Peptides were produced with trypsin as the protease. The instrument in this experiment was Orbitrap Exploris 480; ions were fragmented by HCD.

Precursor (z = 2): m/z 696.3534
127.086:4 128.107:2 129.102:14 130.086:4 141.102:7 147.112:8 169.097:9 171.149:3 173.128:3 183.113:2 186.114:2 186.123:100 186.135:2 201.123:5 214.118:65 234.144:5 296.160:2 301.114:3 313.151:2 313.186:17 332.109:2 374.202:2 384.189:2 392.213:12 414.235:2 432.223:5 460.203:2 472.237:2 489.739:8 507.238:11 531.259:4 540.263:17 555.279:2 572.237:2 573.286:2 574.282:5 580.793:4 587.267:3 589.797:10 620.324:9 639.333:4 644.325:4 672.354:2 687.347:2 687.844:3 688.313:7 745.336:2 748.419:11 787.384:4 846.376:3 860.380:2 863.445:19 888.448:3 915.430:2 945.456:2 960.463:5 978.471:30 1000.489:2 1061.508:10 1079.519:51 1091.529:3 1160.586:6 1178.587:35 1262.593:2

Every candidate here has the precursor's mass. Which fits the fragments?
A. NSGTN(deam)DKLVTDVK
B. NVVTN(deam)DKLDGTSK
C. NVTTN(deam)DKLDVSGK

Candidate B. Series b and y, matched ions: 2 for A, 19 for B and 5 for C.

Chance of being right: 99%
Peak labels:
mz,ion
129.10,y1-H2O+
130.09,y1-NH3+
147.11,y1+
173.13,VT-CO internal
183.11,VT-H2O internal
186.12,a2+
201.12,VT internal
214.12,b2+
234.14,y2+
296.16,b3-NH3+
313.19,b3+
332.11,TN(deam)D internal
374.20,y4-H2O+
392.21,y4+
414.24,b4+
432.22,y8++
460.20,TN(deam)DK internal
472.24,N(deam)DKL internal
489.74,y9++
507.24,y5+
531.26,y10-H2O++
540.26,y10++
580.79,y11-H2O++
589.80,y11++
620.32,y6+
639.33,y12++
687.35,precursor-H2O++
687.84,precursor-NH3++
748.42,y7+
863.45,y8+
960.46,y9-H2O+
978.47,y9+
1000.49,b9+
1061.51,y10-H2O+
1079.52,y10+
1160.59,y11-H2O+
1178.59,y11+